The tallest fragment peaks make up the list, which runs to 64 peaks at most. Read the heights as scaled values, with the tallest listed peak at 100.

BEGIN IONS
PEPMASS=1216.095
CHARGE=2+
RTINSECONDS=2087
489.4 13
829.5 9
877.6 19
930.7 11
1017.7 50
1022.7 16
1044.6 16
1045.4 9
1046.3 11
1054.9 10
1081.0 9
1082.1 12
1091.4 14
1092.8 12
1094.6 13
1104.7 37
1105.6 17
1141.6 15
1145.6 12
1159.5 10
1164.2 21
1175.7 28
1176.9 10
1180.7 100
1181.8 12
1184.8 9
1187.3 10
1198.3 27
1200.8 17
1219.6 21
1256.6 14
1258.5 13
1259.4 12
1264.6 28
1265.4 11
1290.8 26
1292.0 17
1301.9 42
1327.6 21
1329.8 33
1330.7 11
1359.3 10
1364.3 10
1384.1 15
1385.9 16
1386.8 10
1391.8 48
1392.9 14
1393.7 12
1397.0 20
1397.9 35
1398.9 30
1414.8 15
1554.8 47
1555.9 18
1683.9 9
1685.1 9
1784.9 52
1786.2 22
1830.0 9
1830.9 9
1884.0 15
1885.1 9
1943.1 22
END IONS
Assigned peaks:
y4: 489.4
y7: 829.5
y8: 930.7
y9: 1017.7
y10: 1104.7
y11: 1175.7
y12: 1290.8
y13: 1391.8
y14: 1554.8
y15: 1683.9
y16: 1784.9
y17: 1884.0
b8: 877.6
b10: 1141.6
b11: 1256.6
b12: 1327.6
b13: 1414.8
b17: 1830.0
b18: 1943.1
b9-H2O: 1022.7
y10 13C: 1105.6
y11 13C: 1176.9
y13 13C: 1392.9
y14 13C: 1555.9
b17 13C: 1830.9
y17 13C: 1885.1
Proposed peptides:
  LTGEFVTEYTDASSTNLLDLNK | 99%
Modified residues: none
Elemental formula: C106H167N25O40
Share of listed intensity explained: 44%
Backbone bonds with an ion: 13 of 21
Neutral mass: 2430.175 Da
Order not shown by the fragments: L1-F5, N16-L17, D19-K22

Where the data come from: The sample was prepared from Eubacterium limosum. Conditions of this sample: strain: ATCC 8486; material: cells; medium: defined medium with 50 mM proline betaine; treatment: growth substrate proline betaine. Enzymatic digestion was performed using trypsin. Instrument of acquisition: Orbitrap Fusion. The fragment scans are low resolution (about ±0.5 m/z).